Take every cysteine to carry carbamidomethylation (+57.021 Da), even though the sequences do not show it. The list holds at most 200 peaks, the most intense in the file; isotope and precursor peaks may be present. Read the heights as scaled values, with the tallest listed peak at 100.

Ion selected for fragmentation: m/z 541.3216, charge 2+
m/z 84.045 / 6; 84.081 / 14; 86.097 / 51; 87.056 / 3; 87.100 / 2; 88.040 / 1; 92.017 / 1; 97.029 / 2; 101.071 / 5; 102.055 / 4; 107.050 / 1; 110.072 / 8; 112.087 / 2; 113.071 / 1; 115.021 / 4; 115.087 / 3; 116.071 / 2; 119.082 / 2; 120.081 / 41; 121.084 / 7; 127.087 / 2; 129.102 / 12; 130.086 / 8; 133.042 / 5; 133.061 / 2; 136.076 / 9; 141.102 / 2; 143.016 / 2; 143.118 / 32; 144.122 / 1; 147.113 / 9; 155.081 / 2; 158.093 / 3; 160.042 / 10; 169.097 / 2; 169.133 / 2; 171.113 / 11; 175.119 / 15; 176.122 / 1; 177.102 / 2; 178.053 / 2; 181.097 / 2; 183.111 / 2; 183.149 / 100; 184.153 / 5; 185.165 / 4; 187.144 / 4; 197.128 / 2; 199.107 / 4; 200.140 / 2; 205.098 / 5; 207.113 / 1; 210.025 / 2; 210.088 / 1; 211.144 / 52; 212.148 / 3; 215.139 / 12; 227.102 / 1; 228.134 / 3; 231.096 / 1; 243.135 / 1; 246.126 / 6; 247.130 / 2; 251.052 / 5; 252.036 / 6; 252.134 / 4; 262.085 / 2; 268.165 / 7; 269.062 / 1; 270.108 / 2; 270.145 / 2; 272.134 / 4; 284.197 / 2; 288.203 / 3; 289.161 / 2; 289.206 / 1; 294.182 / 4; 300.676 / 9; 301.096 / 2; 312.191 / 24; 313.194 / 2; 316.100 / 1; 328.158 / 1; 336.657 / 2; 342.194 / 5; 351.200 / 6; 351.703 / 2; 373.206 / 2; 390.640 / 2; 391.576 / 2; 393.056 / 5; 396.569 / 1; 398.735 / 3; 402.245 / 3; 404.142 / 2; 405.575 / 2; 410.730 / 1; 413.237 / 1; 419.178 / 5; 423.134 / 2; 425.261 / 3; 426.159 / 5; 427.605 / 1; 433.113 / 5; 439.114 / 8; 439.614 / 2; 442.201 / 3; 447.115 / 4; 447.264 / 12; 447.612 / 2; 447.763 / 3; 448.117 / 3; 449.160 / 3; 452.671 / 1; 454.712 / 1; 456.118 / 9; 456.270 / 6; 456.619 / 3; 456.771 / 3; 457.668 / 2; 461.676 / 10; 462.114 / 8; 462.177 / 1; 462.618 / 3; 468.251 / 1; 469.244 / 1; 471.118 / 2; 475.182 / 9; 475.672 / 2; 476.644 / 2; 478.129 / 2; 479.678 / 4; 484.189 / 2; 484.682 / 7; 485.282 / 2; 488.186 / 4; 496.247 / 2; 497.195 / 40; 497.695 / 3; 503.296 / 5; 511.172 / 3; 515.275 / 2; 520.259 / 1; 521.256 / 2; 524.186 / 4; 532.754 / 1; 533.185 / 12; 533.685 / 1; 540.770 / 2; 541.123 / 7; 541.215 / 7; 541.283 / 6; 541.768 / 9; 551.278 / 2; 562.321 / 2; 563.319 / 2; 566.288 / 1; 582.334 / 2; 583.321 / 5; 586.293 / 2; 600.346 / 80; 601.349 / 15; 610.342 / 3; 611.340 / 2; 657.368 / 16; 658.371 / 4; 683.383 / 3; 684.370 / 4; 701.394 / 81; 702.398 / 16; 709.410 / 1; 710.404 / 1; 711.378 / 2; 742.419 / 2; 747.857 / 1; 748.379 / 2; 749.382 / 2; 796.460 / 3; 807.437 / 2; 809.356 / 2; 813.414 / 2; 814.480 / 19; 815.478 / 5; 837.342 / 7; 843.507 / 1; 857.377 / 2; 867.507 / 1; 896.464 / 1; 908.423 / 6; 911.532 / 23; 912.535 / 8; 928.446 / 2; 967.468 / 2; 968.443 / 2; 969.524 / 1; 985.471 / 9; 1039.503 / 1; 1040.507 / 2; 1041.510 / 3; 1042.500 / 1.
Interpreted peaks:
175.12,y1
289.16,y2
402.25,y3
503.30,y4
600.35,y5
300.68,y5++
701.39,y6
351.20,y6++
814.48,y7
911.53,y8
456.27,y8++
171.11,b2
268.17,b3
158.09,y1-NH3
272.13,y2-NH3
485.28,y4-H2O
582.33,y5-H2O
583.32,y5-NH3
683.38,y6-H2O
684.37,y6-NH3
342.19,y6-H2O++
796.46,y7-H2O
398.74,y7-H2O++
447.26,y8-H2O++
143.12,a2
294.18,internal PIT-H2O
312.19,internal PIT
413.24,internal ITPT
86.10,L/I immonium
87.06,N immonium
112.09,R-NH3 immonium
87.10,L/I immonium M+1
144.12,a2 M+1
176.12,y1 M+1
313.19,internal PIT M+1
351.70,y6++ M+1
447.76,y8-H2O++ M+1
456.77,y8++ M+1
601.35,y5 M+1
702.40,y6 M+1
815.48,y7 M+1
912.54,y8 M+1
Candidate peptides:
1. AVPITPTLNR | very high
Chemical formula: C48H84N14O14
Monoisotopic mass: 1080.6291 Da
Precursor mass error: -0.5 ppm
Bonds covered: 8 of 9
Protein match: Alpha-S2-casein (CSN1S2, P02663)
Residues: 131-140
Taxon: Bos taurus
Peptide ends: one end was not made by the enzyme
Residues the ladder does not order: A1-V2

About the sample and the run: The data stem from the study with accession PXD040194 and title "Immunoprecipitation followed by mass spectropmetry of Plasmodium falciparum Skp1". Biological source: Plasmodium falciparum 3D7. The digestion used trypsin. Fragmentation: HCD; instrument: Q Exactive HF.